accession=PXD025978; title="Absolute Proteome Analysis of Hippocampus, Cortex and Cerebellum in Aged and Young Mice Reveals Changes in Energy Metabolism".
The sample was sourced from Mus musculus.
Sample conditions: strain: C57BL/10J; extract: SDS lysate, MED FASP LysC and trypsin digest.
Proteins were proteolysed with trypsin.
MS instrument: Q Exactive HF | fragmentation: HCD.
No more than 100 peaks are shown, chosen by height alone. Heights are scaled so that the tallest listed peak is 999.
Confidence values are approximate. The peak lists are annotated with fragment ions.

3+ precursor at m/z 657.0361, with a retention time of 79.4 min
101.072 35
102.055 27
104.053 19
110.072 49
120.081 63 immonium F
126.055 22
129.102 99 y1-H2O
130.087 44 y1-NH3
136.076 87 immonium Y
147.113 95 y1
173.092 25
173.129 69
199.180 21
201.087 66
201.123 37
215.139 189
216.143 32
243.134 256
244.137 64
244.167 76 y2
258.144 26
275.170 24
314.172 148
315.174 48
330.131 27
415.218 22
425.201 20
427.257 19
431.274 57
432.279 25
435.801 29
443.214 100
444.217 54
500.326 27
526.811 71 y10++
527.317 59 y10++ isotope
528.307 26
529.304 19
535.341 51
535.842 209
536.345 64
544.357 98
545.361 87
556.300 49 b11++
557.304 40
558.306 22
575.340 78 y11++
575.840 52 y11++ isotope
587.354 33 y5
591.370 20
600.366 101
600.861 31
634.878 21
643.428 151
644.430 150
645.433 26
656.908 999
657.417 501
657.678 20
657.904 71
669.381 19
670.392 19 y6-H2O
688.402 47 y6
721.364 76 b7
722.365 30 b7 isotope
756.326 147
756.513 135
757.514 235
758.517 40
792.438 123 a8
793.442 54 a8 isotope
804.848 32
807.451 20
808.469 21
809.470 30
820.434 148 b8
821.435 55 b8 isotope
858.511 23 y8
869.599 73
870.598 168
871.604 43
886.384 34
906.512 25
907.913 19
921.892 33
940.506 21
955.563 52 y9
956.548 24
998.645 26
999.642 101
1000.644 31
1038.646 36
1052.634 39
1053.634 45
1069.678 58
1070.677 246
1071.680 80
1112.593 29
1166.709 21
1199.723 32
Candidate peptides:
- ARVSSGYVPPPVATPFVPK 99%
Chemical formula: C93H145N23O24
Theoretical neutral mass: 1968.0833 Da
Mass error: +1.6 ppm
Share of listed intensity explained: 19%
Bond coverage: 9 of 18
From protein: Zyxin (Zyx, Q62523)
Residues: 167-185
Organism: Mus musculus